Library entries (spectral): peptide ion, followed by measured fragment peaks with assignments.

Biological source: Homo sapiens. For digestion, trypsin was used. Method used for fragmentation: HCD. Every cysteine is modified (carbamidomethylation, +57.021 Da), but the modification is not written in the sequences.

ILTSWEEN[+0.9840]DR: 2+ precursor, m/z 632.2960
290.1461:999 y2,
199.1808:909 a2,
1037.4181:868 y8,
227.1758:441 b2,
936.3597:346 y7,
663.2618:278 y5,
175.1191:269 y1,
849.3417:216 y6,
215.1393:163 internal LT,
405.1729:159 y3,
129.1025:153,
159.0923:143 immonium W,
534.2172:137 y4,
614.3506:125,
187.1442:83 internal LT-CO,
1150.4955:77 y9,
416.6597:71 y6-NH3 2+,
147.1130:65,
710.2020:65,
110.0718:63,
1047.4019:62,
120.0810:58,
480.8022:56,
865.6981:48,
664.2536:47,
501.2023:45,
130.0865:44,
328.2218:43 b3,
624.2926:42,
529.0170:39,
443.8084:39,
204.1352:38,
171.0768:38,
136.0762:37,
368.2292:35,
197.1294:33 internal LT-H2O,
284.3568:31,
173.4423:25,
159.2309:24,
129.0663:21
Probability: 99%

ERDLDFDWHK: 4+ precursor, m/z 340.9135
120.0813:999 immonium F,
383.1677:615 b3-H2O,
110.0718:392 immonium H,
235.1083:351 internal DF-CO,
311.1828:261,
585.2767:237 y4,
401.1785:237 b3,
268.1404:197 b2-H2O,
284.1715:174 y2,
470.2519:139 y3,
324.1498:125,
496.2530:111 b4-H2O,
266.1605:109 y2-H2O,
439.1729:103 internal DWH,
156.0771:97,
159.0922:89 immonium W,
217.0979:87,
130.0653:86,
366.6779:86 y5 2+,
103.0547:79,
175.0869:72,
147.1127:71 y1,
112.0871:69 immonium R-NH3,
129.1025:68 y1-H2O,
567.2642:63 y4-H2O,
382.1832:61,
240.1450:59,
234.6318:58,
329.1935:57,
324.1164:56,
225.6265:54,
468.2580:52,
130.0864:50 y1-NH3,
293.1424:49 y4 2+,
245.0925:48,
307.1191:30,
178.0897:30,
263.1026:29 internal DF,
235.6289:29 y3 2+,
209.0917:29,
269.1237:27 b2-NH3,
286.1507:26 b2,
251.1137:25,
415.1834:24 y6-H2O 2+,
292.1049:23,
629.2861:22 b5,
170.0599:22,
227.1181:21 y3-NH3 2+,
201.1231:21,
102.0555:21 a1,
611.2793:21 b5-H2O,
325.1477:20,
421.1679:20,
282.1097:20,
222.1037:19,
514.2628:19 b4,
500.2497:18 internal RDLD,
248.1512:18,
132.0814:18,
272.1366:17 internal RD,
172.0766:17,
424.6935:16,
226.1171:15,
457.1832:15
Probability: 99%

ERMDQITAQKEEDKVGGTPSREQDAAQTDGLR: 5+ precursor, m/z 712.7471
660.2752:999 b5,
345.2236:856 y3,
129.1019:768,
773.3590:547 b6,
237.1341:488,
879.9204:428 y17 2+,
561.2969:401 y5,
532.2171:372 b4,
290.1454:319,
175.1187:289 y1,
765.2812:275,
110.0709:240,
831.4302:230 y8,
166.0607:207,
945.4431:201 b8,
874.4078:197 b7,
772.3763:194 y14 2+,
689.3565:190 y6,
460.2511:183 y4,
1073.5010:167 b9,
636.2421:153,
1163.4919:151,
240.1338:144,
745.3635:141 a6,
878.3658:137,
951.3394:130,
220.1077:125,
1106.4757:117,
851.4094:116 y16 2+,
930.4600:115,
672.3282:115 y6-NH3,
760.3916:113 y7,
928.4068:109,
200.1024:108 internal AQ,
209.1388:106,
285.1341:105,
662.2710:105,
787.8605:95 b13 2+,
929.4572:94 y18 2+,
244.1293:93 internal DK,
630.3113:89,
856.4022:88 b7-H2O,
917.4520:88 a8,
173.0922:84 internal TA,
802.3579:84,
531.2356:80 internal RMDQ,
991.4528:80,
601.2851:75,
204.1345:74,
829.4084:74 b22 3+,
1027.4865:72,
514.2083:72 b4-H2O,
239.1505:71,
1200.5382:70,
502.2139:68 internal KEED,
158.0926:68 y1-NH3,
549.2466:66,
758.3716:65,
288.2036:63 y2,
1199.5370:61,
129.0659:58,
855.4014:58,
257.1407:56,
333.1775:55
Probability: 99%